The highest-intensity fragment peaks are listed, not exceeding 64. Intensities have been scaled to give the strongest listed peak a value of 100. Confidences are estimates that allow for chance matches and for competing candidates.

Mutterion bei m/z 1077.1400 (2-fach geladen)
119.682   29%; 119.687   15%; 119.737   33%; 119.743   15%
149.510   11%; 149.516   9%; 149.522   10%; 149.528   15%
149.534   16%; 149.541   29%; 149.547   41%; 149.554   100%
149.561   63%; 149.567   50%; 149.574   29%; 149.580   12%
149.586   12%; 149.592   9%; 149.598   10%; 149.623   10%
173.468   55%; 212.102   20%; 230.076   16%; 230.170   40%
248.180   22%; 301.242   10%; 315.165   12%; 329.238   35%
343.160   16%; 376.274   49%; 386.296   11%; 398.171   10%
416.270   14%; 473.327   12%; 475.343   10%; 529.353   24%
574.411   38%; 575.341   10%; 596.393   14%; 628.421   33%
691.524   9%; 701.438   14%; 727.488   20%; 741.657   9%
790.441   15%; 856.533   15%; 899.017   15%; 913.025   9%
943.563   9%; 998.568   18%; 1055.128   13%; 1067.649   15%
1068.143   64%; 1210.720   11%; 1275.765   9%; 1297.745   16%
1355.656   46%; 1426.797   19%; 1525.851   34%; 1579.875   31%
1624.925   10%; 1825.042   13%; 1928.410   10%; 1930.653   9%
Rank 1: (tmt)-VSLVVESLVSTVDVVK(tmt) and a sodium ion in place of a proton (+21.982 Da), position not fixed by the fragments (0.90)
Fragment assignments: 376.274 = y1, 475.343 = y2, 574.411 = y3, 998.568 = y7, 1210.720 = y9, 1297.745 = y10, 1426.797 = y11, 1525.851 = y12, 1624.925 = y13, 1825.042 = y15, 913.025 = y15 2+, 329.238 = b1, 416.270 = b2, 529.353 = b3, 628.421 = b4, 727.488 = b5, 856.533 = b6, 943.563 = b7, 1579.875 = b13, 301.242 = a1, 1068.143 = prec-H2O 2+, 230.170 = whole tag

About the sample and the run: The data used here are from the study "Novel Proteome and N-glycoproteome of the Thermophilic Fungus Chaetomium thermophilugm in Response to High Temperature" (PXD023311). Biological source: Thermochaetoides thermophila. The sample: strain: CGMCC 3.17990; material: mycelium; medium: CCM medium; time: 3 days growth; temperature: 30, 50 and 55 °C mixed in one TMT set; fraction: 18. Digestion: trypsin. The instrument was Q Exactive Plus, and the fragmentation method was HCD.